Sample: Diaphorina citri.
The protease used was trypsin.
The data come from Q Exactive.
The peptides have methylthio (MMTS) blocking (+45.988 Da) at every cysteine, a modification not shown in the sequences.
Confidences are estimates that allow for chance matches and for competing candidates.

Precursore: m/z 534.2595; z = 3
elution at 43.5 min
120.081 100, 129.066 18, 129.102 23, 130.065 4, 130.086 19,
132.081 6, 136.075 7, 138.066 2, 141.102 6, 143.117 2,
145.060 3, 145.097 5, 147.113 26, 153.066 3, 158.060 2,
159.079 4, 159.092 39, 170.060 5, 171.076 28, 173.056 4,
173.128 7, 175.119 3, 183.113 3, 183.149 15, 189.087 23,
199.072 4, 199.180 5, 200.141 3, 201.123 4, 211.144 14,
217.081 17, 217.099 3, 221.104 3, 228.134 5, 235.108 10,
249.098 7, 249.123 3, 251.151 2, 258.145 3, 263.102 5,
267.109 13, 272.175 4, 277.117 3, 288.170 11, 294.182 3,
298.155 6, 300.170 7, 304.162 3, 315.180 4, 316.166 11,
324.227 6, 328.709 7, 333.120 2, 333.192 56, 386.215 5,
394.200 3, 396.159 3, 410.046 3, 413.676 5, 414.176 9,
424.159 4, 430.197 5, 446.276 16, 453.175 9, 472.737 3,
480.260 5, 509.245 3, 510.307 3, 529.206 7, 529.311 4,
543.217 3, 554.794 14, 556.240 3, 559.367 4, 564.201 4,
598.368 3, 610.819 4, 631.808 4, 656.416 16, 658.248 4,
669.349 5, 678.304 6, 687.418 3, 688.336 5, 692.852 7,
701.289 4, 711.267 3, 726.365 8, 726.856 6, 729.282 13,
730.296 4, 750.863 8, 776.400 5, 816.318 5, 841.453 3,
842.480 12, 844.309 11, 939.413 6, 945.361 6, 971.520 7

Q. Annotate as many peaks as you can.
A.
147.11: y1
333.19: y2
446.28: y3
559.37: y4
656.42: y5
328.71: y5 2+
842.48: y7
971.52: y8
554.79: y9 2+
692.85: y11 2+
217.08: b2
816.32: b7
945.36: b8
129.10: y1-H2O
130.09: y1-NH3
315.18: y2-H2O
316.17: y2-NH3
199.07: b2-H2O
189.09: a2
183.15: int(PI-CO)
211.14: int(PI)
235.11: int(DF-CO)
249.10: int(EH-H2O)
249.12: int(FE-CO)
263.10: int(DF)
267.11: int(EH)
272.18: int(IW-CO)
277.12: int(FE)
300.17: int(IW)
324.23: int(PII)
414.18: int(FEH)
453.18: int(EHEG)
510.31: int(PIIW)
529.21: int(DFEH)
543.22: int(FEHE)
120.08: imm. F
159.09: imm. W

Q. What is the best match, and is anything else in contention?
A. TDFEHEGEPIIWK
Conf.: near certain
Other contenders: -

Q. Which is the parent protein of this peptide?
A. Nucleolin-like (LOC108252678, A0A3Q0J2D4), residues 124 to 136.

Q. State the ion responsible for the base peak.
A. m/z 120.081 is assigned as imm. F, that is, the immonium ion of phenylalanine.

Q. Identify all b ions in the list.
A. b2, b7 and b8.

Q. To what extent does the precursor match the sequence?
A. The m/z calculates to 534.2596, so the error is -0.2 ppm.